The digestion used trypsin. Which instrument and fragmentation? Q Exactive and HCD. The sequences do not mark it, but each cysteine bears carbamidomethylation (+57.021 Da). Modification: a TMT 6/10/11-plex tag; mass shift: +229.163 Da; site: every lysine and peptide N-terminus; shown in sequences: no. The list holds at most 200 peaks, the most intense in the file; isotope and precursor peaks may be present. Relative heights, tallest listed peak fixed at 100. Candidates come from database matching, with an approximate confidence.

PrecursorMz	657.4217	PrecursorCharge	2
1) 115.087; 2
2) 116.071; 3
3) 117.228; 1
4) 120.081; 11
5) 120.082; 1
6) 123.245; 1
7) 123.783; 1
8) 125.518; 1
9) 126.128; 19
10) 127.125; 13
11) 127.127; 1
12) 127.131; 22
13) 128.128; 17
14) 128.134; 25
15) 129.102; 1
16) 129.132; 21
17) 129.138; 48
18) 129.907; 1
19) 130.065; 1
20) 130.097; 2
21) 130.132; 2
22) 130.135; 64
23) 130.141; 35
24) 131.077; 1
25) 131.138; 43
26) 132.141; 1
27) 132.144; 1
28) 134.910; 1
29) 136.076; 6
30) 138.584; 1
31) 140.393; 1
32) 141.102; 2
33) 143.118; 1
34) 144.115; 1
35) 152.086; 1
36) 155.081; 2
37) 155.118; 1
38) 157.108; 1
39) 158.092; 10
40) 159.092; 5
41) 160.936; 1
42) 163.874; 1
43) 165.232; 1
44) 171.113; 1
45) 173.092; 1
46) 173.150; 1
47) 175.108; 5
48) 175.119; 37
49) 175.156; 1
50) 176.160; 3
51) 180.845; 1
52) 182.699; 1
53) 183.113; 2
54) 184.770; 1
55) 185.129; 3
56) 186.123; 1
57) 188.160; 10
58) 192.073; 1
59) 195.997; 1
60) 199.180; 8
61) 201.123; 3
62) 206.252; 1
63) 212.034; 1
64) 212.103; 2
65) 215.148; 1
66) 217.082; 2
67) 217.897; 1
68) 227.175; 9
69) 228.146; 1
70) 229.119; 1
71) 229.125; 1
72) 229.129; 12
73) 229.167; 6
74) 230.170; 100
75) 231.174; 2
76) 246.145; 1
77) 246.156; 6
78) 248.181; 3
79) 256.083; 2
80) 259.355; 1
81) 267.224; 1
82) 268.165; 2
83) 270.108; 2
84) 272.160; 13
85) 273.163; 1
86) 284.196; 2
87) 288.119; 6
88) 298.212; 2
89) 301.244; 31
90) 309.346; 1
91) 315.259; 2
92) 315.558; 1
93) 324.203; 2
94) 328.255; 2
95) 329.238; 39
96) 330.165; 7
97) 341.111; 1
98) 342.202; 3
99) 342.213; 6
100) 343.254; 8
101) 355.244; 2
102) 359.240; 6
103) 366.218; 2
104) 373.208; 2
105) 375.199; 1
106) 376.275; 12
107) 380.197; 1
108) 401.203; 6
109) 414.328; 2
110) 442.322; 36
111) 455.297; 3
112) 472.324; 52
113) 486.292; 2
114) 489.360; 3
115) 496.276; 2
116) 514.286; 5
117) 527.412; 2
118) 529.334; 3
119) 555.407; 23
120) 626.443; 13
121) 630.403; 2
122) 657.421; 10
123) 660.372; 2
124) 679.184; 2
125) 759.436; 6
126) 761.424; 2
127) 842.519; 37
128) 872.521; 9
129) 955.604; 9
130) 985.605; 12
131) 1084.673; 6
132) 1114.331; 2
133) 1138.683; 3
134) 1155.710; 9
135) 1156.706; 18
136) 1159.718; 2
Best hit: VLIATDLLAR
Est. probability: 0.99
Formula: C57[13C]4H109N14[15N]O16
Mass error: +0.5 ppm
Explained intensity: 79%
Observed mass: 1312.829 Da
Order not shown by the fragments: T5-D6
Explained peaks: 126.128 reporter, 127.125 reporter, 127.127 reporter, 127.131 reporter, 128.128 reporter, 128.134 reporter, 129.132 reporter, 129.138 reporter, 130.132 reporter, 130.135 reporter, 130.141 reporter, 131.138 reporter, 132.141 reporter isotope, 155.081 internal-AT-H2O, 157.108 y1-H2O, 158.092 y1-NH3, 173.092 internal-AT, 175.119 y1, 185.129 internal-IA, 199.180 internal-LI-CO, 201.123 internal-DL-CO, 217.082 internal-TD, 227.175 internal-LI, 228.146 y2-H2O, 229.119 internal-DL, 229.129 y2-NH3, 230.170 cleaved tag, 231.174 cleaved tag isotope, 246.156 y2, 270.108 internal-ATD-H2O, 288.119 internal-ATD, 298.212 internal-LIA, 301.244 a1, 329.238 b1, 330.165 internal-TDL, 342.202 internal-DLL, 342.213 y3-NH3, 359.240 y3, 401.203 internal-IATD, 414.328 a2, 442.322 b2, 455.297 y4-NH3, 472.324 y4, 527.412 a3, 555.407 b3, 626.443 b4, 657.421 prec++, 759.436 y7, 842.519 b6, 872.521 y8, 955.604 b7, 985.605 y9